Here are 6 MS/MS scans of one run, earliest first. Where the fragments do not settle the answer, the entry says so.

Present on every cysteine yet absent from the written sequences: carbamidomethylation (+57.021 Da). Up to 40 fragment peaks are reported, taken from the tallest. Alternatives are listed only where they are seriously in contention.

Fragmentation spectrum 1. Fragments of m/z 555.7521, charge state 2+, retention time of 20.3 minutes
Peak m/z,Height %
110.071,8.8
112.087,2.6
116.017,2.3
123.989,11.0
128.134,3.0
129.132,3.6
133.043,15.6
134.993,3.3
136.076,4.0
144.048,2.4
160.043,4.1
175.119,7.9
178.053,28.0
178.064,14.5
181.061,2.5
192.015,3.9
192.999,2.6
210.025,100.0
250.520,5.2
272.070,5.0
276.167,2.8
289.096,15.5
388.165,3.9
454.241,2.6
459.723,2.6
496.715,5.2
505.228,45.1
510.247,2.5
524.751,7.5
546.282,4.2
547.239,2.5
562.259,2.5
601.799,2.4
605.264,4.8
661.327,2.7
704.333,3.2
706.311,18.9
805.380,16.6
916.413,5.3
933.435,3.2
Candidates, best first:
1. CQVCMRRT (40%)
What each peak is: 112.087 is imm. R-NH3 | 133.043 is a(1)+ | 272.070 is b(2)-NH3+ | 276.167 is y(2)+ | 289.096 is b(2)+ | 388.165 is b(3)+ | 546.282 is y(4)-NH3+ | 547.239 is p-NH3++ | 706.311 is y(5)-NH3+ | 805.380 is y(6)-NH3+ | 933.435 is y(7)-NH3+

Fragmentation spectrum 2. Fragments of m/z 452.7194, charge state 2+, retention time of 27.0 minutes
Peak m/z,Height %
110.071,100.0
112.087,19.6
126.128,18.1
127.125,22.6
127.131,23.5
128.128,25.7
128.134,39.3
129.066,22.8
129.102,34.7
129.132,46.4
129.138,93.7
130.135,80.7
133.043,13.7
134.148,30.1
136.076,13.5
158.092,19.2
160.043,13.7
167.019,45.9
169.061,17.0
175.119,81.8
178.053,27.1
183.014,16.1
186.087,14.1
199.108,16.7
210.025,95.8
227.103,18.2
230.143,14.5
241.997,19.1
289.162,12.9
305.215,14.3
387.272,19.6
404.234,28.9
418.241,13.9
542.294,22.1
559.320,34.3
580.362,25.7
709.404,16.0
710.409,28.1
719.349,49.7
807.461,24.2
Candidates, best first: not identified

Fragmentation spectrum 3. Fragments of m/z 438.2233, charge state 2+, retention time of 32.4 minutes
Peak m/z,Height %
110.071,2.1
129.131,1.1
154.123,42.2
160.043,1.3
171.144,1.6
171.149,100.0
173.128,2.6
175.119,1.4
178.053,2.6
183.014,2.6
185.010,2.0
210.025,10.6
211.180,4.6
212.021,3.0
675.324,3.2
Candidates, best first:
1. SLGCVPSR (55%)
What each peak is: 173.128 is a(2)+ | 175.119 is y(1)+ | 675.324 is y(6)+

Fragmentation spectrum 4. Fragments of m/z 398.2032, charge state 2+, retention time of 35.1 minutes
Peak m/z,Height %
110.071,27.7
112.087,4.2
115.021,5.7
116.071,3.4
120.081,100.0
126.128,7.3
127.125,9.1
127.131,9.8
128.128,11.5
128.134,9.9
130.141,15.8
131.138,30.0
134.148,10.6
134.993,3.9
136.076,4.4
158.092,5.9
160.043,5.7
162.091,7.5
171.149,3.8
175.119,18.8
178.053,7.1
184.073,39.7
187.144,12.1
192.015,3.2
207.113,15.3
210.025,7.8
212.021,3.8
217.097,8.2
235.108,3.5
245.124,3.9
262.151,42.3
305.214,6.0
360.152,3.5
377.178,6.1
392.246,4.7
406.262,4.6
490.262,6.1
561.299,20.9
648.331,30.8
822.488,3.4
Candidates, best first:
1. FSALDSR (98%)
What each peak is: 112.087 is imm. R-NH3 | 120.081 is imm. F | 158.092 is y(1)-NH3+ | 175.119 is y(1)+ | 207.113 is a(2)+ | 217.097 is b(2)-H2O+ | 235.108 is b(2)+ | 245.124 is y(2)-NH3+ | 262.151 is y(2)+ | 360.152 is y(3)-NH3+ | 377.178 is y(3)+ | 490.262 is y(4)+ | 561.299 is y(5)+ | 648.331 is y(6)+

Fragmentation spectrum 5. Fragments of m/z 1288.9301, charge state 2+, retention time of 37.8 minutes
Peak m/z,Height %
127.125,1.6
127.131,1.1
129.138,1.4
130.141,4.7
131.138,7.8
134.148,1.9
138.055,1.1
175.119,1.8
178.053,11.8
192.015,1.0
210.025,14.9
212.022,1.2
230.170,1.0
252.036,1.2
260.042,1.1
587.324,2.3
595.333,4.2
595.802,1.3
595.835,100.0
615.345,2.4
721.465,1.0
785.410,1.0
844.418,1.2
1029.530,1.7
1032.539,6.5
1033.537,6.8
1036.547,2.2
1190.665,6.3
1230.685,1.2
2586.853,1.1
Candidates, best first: not identified

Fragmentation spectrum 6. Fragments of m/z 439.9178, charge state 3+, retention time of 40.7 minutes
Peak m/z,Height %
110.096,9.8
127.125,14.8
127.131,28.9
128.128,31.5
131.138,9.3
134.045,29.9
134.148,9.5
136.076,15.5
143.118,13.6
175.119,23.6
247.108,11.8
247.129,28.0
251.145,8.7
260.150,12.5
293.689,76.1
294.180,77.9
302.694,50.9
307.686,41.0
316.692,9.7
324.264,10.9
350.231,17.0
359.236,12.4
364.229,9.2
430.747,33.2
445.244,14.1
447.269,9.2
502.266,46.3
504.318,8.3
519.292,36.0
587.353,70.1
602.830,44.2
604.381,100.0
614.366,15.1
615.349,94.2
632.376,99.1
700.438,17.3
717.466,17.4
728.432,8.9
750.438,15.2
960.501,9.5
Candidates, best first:
1. IGAVGRANYLQR (45%)
What each peak is: 136.076 is imm. Y | 143.118 is a(2)+ | 175.119 is y(1)+ | 602.830 is y(11)++ | 960.501 is y(8)-NH3+

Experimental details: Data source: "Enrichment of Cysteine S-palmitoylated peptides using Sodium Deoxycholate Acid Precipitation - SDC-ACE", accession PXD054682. The study covers Acyrthosiphon pisum and Mus musculus. The study introduces SDC-ACE, an enrichment method for S-palmitoylated peptides based on their co-precipitation with sodium deoxycholate under acidic conditions. It is applied to mouse brain, to six mouse tissues compared by TMTpro labelling, and to brains of diabetic db/db mice versus wild type. Experimental condition: material: tissue membrane protein fraction (pooled TMT mix of six tissues); tmt channels: kidney, heart, brain, liver, brown adipose tissue, white adipose tissue (2 replicates each), tissue mixture; extract: SDC-ACE enriched de-palmitoylated peptides; method: TMTpro labelling, high pH RP fractionation, Orbitrap Exploris 480, HCD; fraction: high pH fraction 01. enzyme=trypsin. The experiment used HCD for fragmentation.